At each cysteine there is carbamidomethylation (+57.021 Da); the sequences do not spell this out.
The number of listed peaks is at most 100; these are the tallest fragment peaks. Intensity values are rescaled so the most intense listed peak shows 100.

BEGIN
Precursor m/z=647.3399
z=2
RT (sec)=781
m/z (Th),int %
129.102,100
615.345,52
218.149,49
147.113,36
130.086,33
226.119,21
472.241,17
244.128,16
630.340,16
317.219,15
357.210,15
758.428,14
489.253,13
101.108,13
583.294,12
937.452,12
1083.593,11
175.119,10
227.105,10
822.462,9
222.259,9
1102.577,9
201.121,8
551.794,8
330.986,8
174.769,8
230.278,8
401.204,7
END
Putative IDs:
#1 KDIDKM[Oxidation]TEVAK	99%
Molecular formula: C54H96N14O20S
Intensity explained: 71%
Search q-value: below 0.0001
Protein's organism: Streptococcus pneumoniae
Matched peaks:
101.108,a1
129.102,y1-H2O
130.086,y1-NH3
147.113,y1
201.121,y2-NH3
218.149,y2
226.119,b2-H2O
227.105,b2-NH3
244.128,b2
317.219,y3
357.210,b3
401.204,int. TEVA
472.241,b4
583.294,y10++
630.340,y6-CH4SO
937.452,y8

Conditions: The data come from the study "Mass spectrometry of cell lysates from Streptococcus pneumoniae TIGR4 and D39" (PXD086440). The study's record names Streptococcus pneumoniae TIGR4 and Streptococcus pneumoniae D39. Recorded for this sample: strain: TIGR4; genotype: wild type; material: cell lysate; extract: size-exclusion fractions 4-5, >10 kDa, SDS-PAGE band. Proteins were subjected to digestion with trypsin. The instrument in this experiment was Q Exactive HF.